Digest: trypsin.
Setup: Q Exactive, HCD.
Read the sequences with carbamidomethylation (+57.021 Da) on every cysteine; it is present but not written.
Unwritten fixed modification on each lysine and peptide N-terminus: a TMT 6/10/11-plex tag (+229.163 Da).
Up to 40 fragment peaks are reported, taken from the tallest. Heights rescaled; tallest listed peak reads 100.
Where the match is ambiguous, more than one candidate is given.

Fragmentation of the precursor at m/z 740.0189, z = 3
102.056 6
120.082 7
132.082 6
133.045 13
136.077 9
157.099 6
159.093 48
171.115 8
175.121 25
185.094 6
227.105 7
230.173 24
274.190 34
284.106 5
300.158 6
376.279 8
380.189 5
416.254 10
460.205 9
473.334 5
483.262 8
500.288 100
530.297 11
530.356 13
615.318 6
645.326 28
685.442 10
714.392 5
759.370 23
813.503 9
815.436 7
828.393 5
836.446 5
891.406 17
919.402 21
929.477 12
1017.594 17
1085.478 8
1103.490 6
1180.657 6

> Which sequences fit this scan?
WNDNCPSWNTVDPEVR 99%

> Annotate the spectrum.
102.056 Imm-E, 133.045 Imm-C(cam), 157.099 int(PS-CO), 159.093 Imm-W, 175.121 y1, 185.094 int(PS), 227.105 int(PE), 230.173 cleaved tag, 274.190 y2, 416.254 b1, 483.262 y4-NH3, 500.288 y4, 530.297 b2, 615.318 y5, 645.326 b3, 714.392 y6, 759.370 b4, 815.436 y7, 891.406 a5, 919.402 b5, 929.477 y8, 1085.478 b7-H2O, 1103.490 b7